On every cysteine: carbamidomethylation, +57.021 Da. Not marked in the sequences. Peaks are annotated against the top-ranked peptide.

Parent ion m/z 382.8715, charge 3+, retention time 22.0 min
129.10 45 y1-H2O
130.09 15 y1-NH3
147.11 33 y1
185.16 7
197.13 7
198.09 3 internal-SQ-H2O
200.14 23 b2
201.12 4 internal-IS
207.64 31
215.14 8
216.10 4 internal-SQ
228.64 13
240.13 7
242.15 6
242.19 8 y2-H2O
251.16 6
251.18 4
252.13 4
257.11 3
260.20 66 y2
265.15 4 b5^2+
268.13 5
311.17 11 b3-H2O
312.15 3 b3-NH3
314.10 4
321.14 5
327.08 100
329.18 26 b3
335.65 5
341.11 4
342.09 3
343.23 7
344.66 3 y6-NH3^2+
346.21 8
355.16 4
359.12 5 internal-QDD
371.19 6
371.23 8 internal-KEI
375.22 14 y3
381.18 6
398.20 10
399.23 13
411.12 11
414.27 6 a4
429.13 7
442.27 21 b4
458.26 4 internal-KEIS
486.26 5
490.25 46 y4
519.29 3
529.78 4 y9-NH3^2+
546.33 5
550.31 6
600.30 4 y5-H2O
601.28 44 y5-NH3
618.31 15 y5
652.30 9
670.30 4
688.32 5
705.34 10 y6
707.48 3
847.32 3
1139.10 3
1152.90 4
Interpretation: AKEISQDDLK
Confidence: 0.99
PTMs: none | Molecular formula: C48H83N13O19 | Calculated monoisotopic mass: 1145.5928 Da | Mass error: -0.1 ppm | Share of listed intensity explained: 56% | Bond coverage: 8 of 9 | Species: Dehalococcoides mccartyi | Neutral mass: 1145.593 Da | Residues the ladder does not order: A1-K2

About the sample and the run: Source organism: Dehalococcoides mccartyi CBDB1. Experimental condition: strain: CBDB1; material: cells; medium: carbonate-buffered synthetic medium with acetate, hydrogen and 1,2,3-trichlorobenzene. The proteins were cleaved with trypsin.